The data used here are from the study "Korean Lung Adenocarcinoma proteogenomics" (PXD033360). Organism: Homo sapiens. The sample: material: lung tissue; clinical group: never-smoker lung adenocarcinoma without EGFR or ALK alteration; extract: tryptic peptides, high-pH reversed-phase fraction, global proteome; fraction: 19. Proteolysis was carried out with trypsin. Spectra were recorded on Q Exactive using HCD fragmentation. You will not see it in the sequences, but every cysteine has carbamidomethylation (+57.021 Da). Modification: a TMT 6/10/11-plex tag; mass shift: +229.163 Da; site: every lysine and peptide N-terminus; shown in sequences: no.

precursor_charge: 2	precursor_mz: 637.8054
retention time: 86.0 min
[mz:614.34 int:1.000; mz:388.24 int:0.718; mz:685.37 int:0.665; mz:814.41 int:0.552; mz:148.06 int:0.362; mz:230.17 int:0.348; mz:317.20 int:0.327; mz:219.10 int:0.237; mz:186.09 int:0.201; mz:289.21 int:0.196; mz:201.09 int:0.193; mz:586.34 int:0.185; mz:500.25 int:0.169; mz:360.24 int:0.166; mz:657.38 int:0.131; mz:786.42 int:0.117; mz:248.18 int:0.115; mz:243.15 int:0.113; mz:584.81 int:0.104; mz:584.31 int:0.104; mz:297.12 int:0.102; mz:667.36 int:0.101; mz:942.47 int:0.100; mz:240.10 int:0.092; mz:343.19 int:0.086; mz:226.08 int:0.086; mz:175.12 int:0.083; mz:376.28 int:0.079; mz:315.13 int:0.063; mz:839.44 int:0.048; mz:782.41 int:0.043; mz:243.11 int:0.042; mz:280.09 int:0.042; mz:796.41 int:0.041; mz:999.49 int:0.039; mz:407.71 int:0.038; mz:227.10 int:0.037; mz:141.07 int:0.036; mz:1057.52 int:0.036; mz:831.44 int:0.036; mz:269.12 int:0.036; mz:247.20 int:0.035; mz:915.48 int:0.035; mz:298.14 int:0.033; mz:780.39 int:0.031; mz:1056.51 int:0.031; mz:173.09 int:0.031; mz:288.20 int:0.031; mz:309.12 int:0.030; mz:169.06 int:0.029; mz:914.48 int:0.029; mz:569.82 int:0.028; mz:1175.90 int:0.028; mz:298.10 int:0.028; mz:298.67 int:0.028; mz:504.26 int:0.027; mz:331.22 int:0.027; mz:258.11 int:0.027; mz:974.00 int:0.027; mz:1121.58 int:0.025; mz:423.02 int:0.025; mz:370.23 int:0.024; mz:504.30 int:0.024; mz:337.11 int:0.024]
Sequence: SAPEAEQGGAE
Estimated confidence: near certain, 99%
Elemental formula: C49[13C]4H84N13[15N]O22
Monoisotopic mass: 1273.5989 Da
Precursor error: -2.1 ppm
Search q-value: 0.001
Protein match: Y-box-binding protein 1 (YBX1, P67809)
Position in protein: 314-324
Observed mass: 1273.596 Da
Specificity: one end was not made by the enzyme
Order taken from the database: P3-E4
Peaks accounted for: y1+ = 148.06; int. QG = 186.09; y2-H2O+ = 201.09; y2+ = 219.10; int. PE = 227.10; tag ion = 230.17; int. QGG = 243.11; y3-H2O+ = 258.11; a1+ = 289.21; int. APE = 298.14; y4-H2O+ = 315.13; b1+ = 317.20; a2+ = 360.24; b2-H2O+ = 370.23; b2+ = 388.24; a4+ = 586.34; b4+ = 614.34; a5+ = 657.38; b5-H2O+ = 667.36; b5+ = 685.37; a6+ = 786.42; b6-H2O+ = 796.41; b6+ = 814.41; a7+ = 914.48; b7+ = 942.47; b8+ = 999.49; b9+ = 1056.51; b9+ isotope = 1057.52